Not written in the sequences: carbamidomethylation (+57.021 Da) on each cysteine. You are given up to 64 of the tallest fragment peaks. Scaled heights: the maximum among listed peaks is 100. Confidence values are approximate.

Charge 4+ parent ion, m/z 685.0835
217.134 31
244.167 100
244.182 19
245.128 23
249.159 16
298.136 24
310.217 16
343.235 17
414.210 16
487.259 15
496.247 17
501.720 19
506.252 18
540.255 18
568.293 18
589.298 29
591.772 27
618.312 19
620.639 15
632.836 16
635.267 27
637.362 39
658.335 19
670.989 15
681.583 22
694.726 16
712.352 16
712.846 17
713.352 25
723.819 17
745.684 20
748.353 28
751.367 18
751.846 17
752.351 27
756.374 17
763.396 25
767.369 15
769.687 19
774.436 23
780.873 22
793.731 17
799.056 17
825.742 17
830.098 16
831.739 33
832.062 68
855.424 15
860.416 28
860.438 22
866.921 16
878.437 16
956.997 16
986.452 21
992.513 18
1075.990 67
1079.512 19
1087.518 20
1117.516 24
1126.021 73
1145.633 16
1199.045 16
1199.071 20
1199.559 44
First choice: PFVGYNFGHYIQHWLDFEKDPK, 0.75
Precursor neutral mass: 2736.305 Da
Annotated peaks: 217.134 [a2], 244.167 [y2], 245.128 [b2], 414.210 [internal HYI], 487.259 [y8-H2O²⁺], 501.720 [b9-NH3²⁺], 589.298 [y9²⁺], 591.772 [b10²⁺], 620.639 [b15³⁺], 712.352 [b12²⁺], 712.846 [y11-H2O²⁺], 713.352 [y11-NH3²⁺], 763.396 [y6], 780.873 [b13²⁺], 793.731 [b19³⁺], 831.739 [y20³⁺], 832.062 [b20³⁺], 860.416 [y7-H2O], 878.437 [y7], 1087.518 [y17²⁺], 1117.516 [b18-NH3²⁺], 1126.021 [b18²⁺]

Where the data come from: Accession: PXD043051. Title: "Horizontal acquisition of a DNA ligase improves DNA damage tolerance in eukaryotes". Sample organism: Adineta vaga. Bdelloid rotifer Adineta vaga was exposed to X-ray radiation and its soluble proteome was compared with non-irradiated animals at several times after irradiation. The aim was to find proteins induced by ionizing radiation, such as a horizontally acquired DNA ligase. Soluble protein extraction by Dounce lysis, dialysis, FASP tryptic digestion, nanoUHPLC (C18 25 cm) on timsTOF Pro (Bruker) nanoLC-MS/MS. Sample details: material: whole animal soluble protein extract. For digestion, trypsin was used. Measurements were performed with timsTOF Pro as the instrument.